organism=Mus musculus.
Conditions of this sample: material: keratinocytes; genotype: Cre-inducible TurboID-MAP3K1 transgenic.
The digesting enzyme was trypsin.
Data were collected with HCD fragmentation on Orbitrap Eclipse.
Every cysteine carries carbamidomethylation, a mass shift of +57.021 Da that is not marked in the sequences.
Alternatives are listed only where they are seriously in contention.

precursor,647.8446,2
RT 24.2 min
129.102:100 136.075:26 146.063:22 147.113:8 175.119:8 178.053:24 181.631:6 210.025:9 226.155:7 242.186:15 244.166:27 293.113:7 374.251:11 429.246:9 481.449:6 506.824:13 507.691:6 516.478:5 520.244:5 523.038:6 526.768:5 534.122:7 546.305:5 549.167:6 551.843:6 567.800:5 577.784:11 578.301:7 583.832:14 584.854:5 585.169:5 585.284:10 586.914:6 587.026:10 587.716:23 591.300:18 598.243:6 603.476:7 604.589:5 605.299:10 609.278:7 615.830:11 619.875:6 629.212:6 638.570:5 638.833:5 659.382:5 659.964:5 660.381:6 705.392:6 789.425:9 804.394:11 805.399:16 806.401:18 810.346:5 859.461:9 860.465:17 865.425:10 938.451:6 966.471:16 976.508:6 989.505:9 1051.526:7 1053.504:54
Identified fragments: y1+ +K at 147.113, y2+ +P at 244.166, y5+ +GGA at 429.246, y7+ +IY at 705.392, y8+ +C at 865.425, y9+ +T at 966.471, y10+ +S at 1053.504, y11++ +K at 591.300, b2+ +LK at 242.186, b10+ at 1051.526, y1-H2O+ at 129.102, y2-H2O+ at 226.155, prec-H2O++ at 638.833, Imm-Y at 136.075
Top candidate: LKSTCIYGGAPK (confidence 0.99)
Theoretical neutral mass: 1293.6751 Da | Bonds covered: 8 of 11 | Measured neutral mass: 1293.675 Da